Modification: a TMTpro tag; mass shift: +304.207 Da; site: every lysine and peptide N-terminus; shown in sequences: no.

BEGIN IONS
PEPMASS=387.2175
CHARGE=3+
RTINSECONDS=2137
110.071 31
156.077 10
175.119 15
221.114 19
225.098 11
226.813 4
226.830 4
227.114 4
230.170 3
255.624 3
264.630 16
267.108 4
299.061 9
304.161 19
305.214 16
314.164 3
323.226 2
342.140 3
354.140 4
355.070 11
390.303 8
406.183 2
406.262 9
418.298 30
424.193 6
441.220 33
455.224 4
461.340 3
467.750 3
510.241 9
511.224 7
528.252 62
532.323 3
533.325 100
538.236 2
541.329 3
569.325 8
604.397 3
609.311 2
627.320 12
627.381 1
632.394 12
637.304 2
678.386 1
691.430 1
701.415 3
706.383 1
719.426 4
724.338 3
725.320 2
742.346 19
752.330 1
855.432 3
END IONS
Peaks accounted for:
- y1, 175.119
- y2, 304.161
- y3, 441.220
- y3²⁺, 221.114
- y4, 528.252
- y4²⁺, 264.630
- y5, 627.320
- y5²⁺, 314.164
- y6, 742.346
- b1, 418.298
- b2, 533.325
- b3, 632.394
- b4, 719.426
- y3-NH3, 424.193
- y4-H2O, 510.241
- y4-NH3, 511.224
- y4-H2O²⁺, 255.624
- y5-H2O, 609.311
- y6-H2O, 724.338
- y6-NH3, 725.320
- b4-H2O, 701.415
- a1, 390.303
- a3, 604.397
- a4, 691.430
- int(SH), 225.098
- int(HE), 267.108
- int(SHE), 354.140
- immonium H, 110.071
- tag ion, 305.214
Top hit: LDVSHER [99%]
Cleavages seen: 6 of 6 | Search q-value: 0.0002 | Organism: Bdellovibrio bacteriovorus | Precursor neutral mass: 1158.631 Da | Residues the ladder does not order: none

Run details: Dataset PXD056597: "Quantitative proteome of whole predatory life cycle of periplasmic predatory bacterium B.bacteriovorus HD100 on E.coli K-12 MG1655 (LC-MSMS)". The sample comes from Bdellovibrio bacteriovorus HD100. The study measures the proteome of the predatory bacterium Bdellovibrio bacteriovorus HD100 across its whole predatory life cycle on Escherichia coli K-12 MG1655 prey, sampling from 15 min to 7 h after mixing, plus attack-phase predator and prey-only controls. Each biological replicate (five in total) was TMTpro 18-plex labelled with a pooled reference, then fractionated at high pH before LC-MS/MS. Sample conditions: strain: HD100 and K-12 MG1655; material: cell pellet; genotype: wild type; medium: Ca/HEPES buffer. Digestion enzyme: trypsin. Instrument of acquisition: Orbitrap Fusion Lumos.